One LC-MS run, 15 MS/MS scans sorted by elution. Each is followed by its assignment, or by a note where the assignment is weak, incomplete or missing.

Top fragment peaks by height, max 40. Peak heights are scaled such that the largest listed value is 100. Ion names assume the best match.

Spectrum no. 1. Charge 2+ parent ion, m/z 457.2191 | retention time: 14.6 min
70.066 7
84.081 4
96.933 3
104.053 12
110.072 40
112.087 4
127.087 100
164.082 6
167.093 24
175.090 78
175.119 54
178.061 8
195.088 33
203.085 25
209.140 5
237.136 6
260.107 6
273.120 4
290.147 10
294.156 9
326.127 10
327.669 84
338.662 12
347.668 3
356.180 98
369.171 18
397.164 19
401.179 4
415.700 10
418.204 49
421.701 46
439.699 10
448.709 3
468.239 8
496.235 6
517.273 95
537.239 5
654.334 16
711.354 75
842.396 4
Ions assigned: 175.119 y(1), 290.147 y(2), 418.204 y(3), 517.273 y(4), 654.334 y(5), 327.669 y(5)++, 711.354 y(6), 356.180 y(6)++, 842.396 y(7), 421.701 y(7)++, 203.085 b(2), 260.107 b(3), 397.164 b(4), 496.235 b(5), 273.120 y(2)-NH3, 401.179 y(3)-NH3, 347.668 y(6)-NH3++, 175.090 a(2), 369.171 a(4), 468.239 a(5), 448.709 precursor-NH3++, 167.093 internal GH-CO, 195.088 internal GH, 209.140 internal HV-CO, 237.136 internal HV, 294.156 internal GHV, 326.127 internal MGH, 104.053 imm. M, 110.072 imm. H, 112.087 imm. R-NH3
Shortlist: {"AMGHVQDR": "99%"}
Modified residues: none

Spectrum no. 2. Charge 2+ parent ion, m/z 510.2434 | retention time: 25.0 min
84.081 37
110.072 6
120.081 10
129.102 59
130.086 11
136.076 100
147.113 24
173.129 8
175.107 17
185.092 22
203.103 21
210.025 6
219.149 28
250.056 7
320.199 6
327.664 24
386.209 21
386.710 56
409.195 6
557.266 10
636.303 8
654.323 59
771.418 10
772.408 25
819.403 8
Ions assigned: nothing assigned
Shortlist: no reliable match

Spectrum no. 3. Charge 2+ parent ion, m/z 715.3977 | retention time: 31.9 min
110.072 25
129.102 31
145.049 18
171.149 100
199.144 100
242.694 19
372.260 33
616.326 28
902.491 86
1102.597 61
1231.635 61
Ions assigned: 372.260 y(3), 902.491 y(8), 1102.597 y(10), 1231.635 y(11), 616.326 y(11)++, 199.144 b(2), 129.102 y(1)-H2O, 171.149 a(2)
Shortlist: {"VVETVTEDGKPKK": "90%"}
Modified residues: none

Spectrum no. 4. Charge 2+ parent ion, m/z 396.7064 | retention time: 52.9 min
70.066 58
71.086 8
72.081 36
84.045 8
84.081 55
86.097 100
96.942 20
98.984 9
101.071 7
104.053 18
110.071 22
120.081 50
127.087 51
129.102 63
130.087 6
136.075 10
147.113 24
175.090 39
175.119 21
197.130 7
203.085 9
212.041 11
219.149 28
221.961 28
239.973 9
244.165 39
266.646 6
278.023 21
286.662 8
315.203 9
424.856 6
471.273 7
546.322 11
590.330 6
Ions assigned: 147.113 y(1), 244.165 y(2), 315.203 y(3), 590.330 y(5), 203.085 b(2), 129.102 y(1)-H2O, 130.087 y(1)-NH3, 175.090 a(2), 70.066 imm. P, 84.045 imm. Q-NH3, 84.081 imm. K-NH3, 101.071 imm. Q, 104.053 imm. M, 120.081 imm. F
Shortlist: {"AMQFAPK": "70%", "anything else": "30%"}

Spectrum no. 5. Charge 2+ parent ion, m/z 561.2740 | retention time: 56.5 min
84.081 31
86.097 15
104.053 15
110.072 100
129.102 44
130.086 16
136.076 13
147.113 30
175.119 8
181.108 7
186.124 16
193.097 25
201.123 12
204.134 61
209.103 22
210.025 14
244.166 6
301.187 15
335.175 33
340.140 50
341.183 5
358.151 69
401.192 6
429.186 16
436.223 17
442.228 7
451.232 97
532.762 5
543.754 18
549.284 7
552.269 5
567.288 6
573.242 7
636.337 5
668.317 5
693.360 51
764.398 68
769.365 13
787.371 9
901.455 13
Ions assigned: 147.113 y(1), 204.134 y(2), 335.175 y(3), 436.223 y(4), 636.337 y(6), 693.360 y(7), 764.398 y(8), 901.455 y(9), 451.232 y(9)++, 532.762 y(10)++, 358.151 b(3), 429.186 b(4), 573.242 b(6), 787.371 b(8), 129.102 y(1)-H2O, 130.086 y(1)-NH3, 186.124 y(2)-H2O, 442.228 y(9)-H2O++, 340.140 b(3)-H2O, 668.317 b(7)-H2O, 769.365 b(8)-H2O, 193.097 a(2), 401.192 a(4), 552.269 precursor-H2O++, 181.108 internal HA-CO, 201.123 internal SL, 209.103 internal HA, 84.081 imm. K-NH3, 86.097 imm. L/I, 104.053 imm. M, 110.072 imm. H, 136.076 imm. Y
Shortlist: {"GYHAGSLTMGK": "99%"}
Modified residues: none

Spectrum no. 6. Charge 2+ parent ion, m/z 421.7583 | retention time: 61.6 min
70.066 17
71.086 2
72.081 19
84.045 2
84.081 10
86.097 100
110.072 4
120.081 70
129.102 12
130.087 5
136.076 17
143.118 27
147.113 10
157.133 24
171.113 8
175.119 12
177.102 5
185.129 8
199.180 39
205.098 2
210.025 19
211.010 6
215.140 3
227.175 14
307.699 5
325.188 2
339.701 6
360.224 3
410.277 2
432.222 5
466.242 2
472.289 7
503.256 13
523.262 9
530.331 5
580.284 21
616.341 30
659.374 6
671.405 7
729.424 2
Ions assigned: 175.119 y(1), 432.222 y(3), 503.256 y(4), 616.341 y(5), 729.424 y(6), 227.175 b(2), 199.180 a(2), 84.045 imm. E-H2O, 86.097 imm. L/I
Shortlist: {"LLLAQER": "95%"}
Modified residues: none

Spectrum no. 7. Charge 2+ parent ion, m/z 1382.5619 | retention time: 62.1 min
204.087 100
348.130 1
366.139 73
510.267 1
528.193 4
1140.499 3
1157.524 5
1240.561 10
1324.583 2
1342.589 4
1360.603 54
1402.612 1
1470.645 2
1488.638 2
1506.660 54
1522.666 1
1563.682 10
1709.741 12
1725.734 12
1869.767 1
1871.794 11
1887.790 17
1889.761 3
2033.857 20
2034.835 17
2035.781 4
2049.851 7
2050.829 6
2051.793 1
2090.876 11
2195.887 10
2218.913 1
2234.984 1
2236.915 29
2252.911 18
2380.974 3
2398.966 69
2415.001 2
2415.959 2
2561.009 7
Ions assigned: nothing assigned
Shortlist: no reliable match

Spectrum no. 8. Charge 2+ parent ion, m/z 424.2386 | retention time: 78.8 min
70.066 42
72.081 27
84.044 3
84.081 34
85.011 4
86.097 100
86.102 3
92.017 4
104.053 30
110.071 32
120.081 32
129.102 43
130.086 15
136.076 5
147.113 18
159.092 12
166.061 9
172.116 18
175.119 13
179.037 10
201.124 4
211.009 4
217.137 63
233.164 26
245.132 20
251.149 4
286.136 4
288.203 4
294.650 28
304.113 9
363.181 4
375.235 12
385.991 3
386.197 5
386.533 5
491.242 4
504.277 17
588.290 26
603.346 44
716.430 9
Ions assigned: 175.119 y(1), 375.235 y(3), 504.277 y(4), 603.346 y(5), 716.430 y(6), 245.132 b(2), 217.137 a(2), 201.124 internal LS, 72.081 imm. V, 84.044 imm. E-H2O, 86.097 imm. L/I, 104.053 imm. M
Shortlist: {"MLVELSR": "90%"}
Modified residues: none

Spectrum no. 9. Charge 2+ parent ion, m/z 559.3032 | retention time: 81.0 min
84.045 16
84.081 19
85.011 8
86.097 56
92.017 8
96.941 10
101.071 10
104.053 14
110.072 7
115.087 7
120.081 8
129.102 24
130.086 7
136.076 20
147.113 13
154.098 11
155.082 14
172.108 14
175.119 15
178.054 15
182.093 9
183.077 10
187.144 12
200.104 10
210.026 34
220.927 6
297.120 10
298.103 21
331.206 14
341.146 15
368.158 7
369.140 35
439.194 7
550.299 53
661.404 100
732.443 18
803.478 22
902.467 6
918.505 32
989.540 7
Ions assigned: 175.119 y(1), 661.404 y(5), 331.206 y(5)++, 732.443 y(6), 803.478 y(7), 918.505 y(8), 989.540 y(9), 200.104 b(2), 182.093 b(2)-H2O, 183.077 b(2)-NH3, 297.120 b(3)-H2O, 298.103 b(3)-NH3, 368.158 b(4)-H2O, 369.140 b(4)-NH3, 439.194 b(5)-H2O, 101.071 a(1), 172.108 a(2), 550.299 precursor-H2O++, 84.045 imm. Q-NH3, 86.097 imm. L/I, 136.076 imm. Y
Shortlist: {"QADAAPLLYR": "99%"}
Modified residues: none

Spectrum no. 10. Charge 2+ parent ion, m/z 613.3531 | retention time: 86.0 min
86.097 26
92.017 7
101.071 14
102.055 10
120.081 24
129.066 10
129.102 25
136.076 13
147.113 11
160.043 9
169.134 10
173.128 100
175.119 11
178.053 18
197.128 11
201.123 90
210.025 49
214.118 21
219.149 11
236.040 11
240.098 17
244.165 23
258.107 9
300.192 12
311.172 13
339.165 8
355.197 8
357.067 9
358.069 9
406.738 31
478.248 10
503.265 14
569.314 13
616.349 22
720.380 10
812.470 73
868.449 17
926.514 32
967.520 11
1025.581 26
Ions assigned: 147.113 y(1), 244.165 y(2), 503.265 y(4), 616.349 y(5), 812.470 y(7), 406.738 y(7)++, 926.514 y(8), 1025.581 y(9), 201.123 b(2), 300.192 b(3), 129.102 y(1)-H2O, 355.197 y(3)-NH3, 173.128 a(2), 169.134 internal PV-CO, 197.128 internal PV, 214.118 internal VN, 311.172 internal VNP, 569.314 internal PVLMQ, 86.097 imm. L/I, 101.071 imm. Q
Shortlist: {"TVVNPVLMQPK": "90%"}
Modified residues: none

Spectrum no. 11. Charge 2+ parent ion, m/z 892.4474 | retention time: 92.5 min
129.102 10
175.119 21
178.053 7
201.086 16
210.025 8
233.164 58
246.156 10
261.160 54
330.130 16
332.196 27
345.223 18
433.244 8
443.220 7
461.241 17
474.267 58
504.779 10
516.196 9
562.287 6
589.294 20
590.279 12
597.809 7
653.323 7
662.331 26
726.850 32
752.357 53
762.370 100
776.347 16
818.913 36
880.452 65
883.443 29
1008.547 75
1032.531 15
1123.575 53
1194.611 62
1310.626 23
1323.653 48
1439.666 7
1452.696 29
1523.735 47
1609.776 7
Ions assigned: 175.119 y(1), 246.156 y(2), 345.223 y(3), 474.267 y(4), 589.294 y(5), 752.357 y(6), 880.452 y(7), 1008.547 y(8), 504.779 y(8)++, 1123.575 y(9), 562.287 y(9)++, 1194.611 y(10), 597.809 y(10)++, 1323.653 y(11), 662.331 y(11)++, 1452.696 y(12), 726.850 y(12)++, 1523.735 y(13), 762.370 y(13)++, 818.913 y(14)++, 261.160 b(2), 332.196 b(3), 461.241 b(4), 590.279 b(5), 776.347 b(7), 1032.531 b(9), 1310.626 b(11), 1439.666 b(12), 1609.776 b(14), 653.323 y(11)-H2O++, 233.164 a(2), 433.244 a(4), 883.443 precursor-H2O++, 201.086 internal AE, 330.130 internal AEE
Shortlist: {"FLAEEADKKYDEVAR": "99%"}
Modified residues: none

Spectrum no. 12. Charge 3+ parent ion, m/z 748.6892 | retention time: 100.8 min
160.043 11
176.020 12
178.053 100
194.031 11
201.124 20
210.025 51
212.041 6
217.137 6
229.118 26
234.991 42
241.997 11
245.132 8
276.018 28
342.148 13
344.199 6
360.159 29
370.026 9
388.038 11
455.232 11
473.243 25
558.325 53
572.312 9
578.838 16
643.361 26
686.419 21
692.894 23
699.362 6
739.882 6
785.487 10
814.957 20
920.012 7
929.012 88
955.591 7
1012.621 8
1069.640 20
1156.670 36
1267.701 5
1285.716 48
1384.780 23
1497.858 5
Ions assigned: nothing assigned
Shortlist: no reliable match

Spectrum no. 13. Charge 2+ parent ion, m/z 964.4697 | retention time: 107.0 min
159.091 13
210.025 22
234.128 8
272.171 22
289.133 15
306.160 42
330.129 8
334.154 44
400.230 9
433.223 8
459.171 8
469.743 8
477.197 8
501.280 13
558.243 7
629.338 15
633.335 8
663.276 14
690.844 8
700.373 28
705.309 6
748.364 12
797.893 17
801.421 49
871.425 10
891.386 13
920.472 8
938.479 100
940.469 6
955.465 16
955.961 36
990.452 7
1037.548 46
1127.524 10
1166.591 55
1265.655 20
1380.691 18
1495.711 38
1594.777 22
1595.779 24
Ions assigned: nothing assigned
Shortlist: no peptide assigned

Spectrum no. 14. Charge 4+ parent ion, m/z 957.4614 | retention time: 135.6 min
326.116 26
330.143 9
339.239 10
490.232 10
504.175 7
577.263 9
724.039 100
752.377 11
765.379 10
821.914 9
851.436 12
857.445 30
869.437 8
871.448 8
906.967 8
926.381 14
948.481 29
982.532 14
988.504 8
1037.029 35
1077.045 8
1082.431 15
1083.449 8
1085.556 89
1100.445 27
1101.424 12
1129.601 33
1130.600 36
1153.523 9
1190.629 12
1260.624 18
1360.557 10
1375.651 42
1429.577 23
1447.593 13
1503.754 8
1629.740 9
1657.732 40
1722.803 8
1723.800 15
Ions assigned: 765.379 y(14)++, 821.914 y(15)++, 871.448 y(16)++, 906.967 y(17)++, 988.504 y(18)++, 1037.029 y(19)++, 1085.556 y(20)++, 724.039 y(20)+++, 1190.629 y(22)++, 504.175 b(4), 926.381 b(7), 1100.445 b(9), 1360.557 b(11), 1447.593 b(12), 1657.732 b(14), 1260.624 y(11)-H2O, 1077.045 y(20)-NH3++, 1082.431 b(9)-H2O, 1429.577 b(12)-H2O, 1629.740 a(14)
Shortlist: {"[+42.0106]-MDNTWVHSSPYSPLPPYAVIGGHDSDRTPIYVGR": "90%"}
Modified residues: acetylation on the N-terminus

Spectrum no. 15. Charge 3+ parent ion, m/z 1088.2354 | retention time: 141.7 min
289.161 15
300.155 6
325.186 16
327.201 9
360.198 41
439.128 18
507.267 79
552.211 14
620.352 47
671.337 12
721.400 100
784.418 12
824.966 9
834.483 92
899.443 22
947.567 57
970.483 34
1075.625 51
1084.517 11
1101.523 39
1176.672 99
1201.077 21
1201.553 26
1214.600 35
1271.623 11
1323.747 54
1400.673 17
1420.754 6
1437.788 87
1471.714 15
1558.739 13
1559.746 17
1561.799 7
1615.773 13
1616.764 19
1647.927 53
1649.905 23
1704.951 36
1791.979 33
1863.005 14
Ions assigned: 289.161 y(2), 360.198 y(3), 507.267 y(4), 620.352 y(5), 721.400 y(6), 834.483 y(7), 947.567 y(8), 1075.625 y(9), 1176.672 y(10), 1323.747 y(11), 1437.788 y(12), 1647.927 y(14), 1704.951 y(15), 1791.979 y(16), 1863.005 y(17), 671.337 b(6), 784.418 b(7), 899.443 b(8), 970.483 b(9), 1101.523 b(10), 1214.600 b(11), 1271.623 b(12), 1400.673 b(13), 1471.714 b(14), 1558.739 b(15), 1615.773 b(16), 1420.754 y(12)-NH3, 300.155 internal LDA, 325.186 internal PIN, 1559.746 b(15) iso1, 1616.764 b(16) iso1
Shortlist: {"IANDKELDAMLGEASGPINFTQLLTLFANR": "99%"}
Modified residues: none

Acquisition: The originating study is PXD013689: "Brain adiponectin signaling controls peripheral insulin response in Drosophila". Sample from Drosophila melanogaster. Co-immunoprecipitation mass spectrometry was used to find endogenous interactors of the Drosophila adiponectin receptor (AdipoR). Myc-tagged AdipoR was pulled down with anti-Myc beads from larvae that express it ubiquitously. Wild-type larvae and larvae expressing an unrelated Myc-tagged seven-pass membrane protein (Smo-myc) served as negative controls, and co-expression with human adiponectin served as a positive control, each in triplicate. Recorded for this sample: material: whole larvae lysate; extract: anti-Myc immunoprecipitation. The proteins were cleaved with trypsin. The instrument in this experiment was Q Exactive.